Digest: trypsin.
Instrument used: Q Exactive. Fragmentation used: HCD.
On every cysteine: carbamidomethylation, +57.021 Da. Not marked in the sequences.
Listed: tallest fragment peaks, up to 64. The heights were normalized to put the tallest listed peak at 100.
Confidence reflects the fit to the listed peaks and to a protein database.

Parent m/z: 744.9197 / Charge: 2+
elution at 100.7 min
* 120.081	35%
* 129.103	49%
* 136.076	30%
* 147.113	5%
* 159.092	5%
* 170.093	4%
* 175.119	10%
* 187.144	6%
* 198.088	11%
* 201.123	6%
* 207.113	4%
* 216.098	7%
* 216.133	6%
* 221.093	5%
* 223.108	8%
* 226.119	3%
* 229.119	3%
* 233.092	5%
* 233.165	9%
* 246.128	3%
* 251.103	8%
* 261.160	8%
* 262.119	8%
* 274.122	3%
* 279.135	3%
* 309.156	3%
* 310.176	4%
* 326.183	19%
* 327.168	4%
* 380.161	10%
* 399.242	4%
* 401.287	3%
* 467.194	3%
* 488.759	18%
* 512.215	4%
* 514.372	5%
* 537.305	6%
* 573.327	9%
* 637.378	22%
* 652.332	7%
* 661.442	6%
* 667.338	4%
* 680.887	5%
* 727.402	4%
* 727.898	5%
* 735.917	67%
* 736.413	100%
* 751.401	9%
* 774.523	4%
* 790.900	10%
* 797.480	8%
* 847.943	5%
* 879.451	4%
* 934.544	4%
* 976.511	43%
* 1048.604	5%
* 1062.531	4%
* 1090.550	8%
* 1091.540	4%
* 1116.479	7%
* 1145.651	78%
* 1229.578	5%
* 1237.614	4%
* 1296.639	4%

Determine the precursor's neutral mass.
First m/z − 1.00728, then × 2: 1487.825 Da.

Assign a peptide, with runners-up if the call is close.
QSKPNCLFLLLR 99%

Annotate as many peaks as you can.
736.413 -> p-NH3++, 1145.651 -> y9, 735.917 -> p-H2O++, 120.081 -> F immonium, 637.378 -> y10++, 326.183 -> b3-H2O, 198.088 -> b2-H2O, 175.119 -> y1, 573.327 -> y9++, 233.165 -> internal-LF-CO, 261.160 -> internal-LF, 216.098 -> b2, 661.442 -> y5, 216.133 -> internal-SK, 514.372 -> y4, 1048.604 -> y8, 680.887 -> y11++, 327.168 -> b3-NH3, 774.523 -> y6, 246.128 -> internal-CL-CO, 401.287 -> y3, 274.122 -> internal-CL